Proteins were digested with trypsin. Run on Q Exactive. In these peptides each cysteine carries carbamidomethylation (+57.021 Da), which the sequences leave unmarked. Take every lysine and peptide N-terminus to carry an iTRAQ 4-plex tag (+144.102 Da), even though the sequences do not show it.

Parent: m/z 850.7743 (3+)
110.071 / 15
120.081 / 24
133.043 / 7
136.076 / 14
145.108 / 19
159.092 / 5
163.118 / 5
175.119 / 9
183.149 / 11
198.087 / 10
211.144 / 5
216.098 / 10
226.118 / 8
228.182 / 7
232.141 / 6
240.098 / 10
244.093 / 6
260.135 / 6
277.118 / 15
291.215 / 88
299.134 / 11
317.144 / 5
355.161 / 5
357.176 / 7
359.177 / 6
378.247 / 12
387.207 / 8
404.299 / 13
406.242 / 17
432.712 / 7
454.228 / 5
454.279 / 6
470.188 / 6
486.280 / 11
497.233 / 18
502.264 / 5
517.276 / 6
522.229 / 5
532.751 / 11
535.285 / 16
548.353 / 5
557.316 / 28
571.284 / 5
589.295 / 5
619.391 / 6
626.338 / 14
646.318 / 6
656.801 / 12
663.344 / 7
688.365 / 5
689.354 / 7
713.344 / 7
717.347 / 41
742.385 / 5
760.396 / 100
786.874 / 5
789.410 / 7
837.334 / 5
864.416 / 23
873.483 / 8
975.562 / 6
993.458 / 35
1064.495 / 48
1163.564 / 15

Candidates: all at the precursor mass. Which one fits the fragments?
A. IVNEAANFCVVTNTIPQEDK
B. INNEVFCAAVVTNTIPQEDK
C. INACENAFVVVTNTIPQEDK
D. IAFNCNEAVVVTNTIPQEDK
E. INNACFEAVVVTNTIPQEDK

Best fit: E
The b and y ion matches total 7 for A, 8 for B, 8 for C, 10 for D and 13 for E.

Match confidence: almost certain, 99%
Annotation: 120.08 is imm. F | 133.04 is imm. C(cam) | 145.11 is intact tag | 183.15 is int IP-CO | 198.09 is int TN-H2O | 211.14 is int IP | 216.10 is int TN | 226.12 is int PQ | 277.12 is int FE | 291.22 is y1 | 299.13 is int TNT-H2O | 317.14 is int TNT | 355.16 is int PQE | 406.24 is y2 | 470.19 is int PQED | 486.28 is b3 | 517.28 is y3-H2O | 535.29 is y3 | 557.32 is b4 | 646.32 is y4-NH3 | 663.34 is y4 | 689.35 is a5 | 717.35 is b5 | 742.39 is y5-H2O | 760.40 is y5 | 864.42 is b6 | 873.48 is y6 | 993.46 is b7 | 1064.50 is b8 | 1163.56 is b9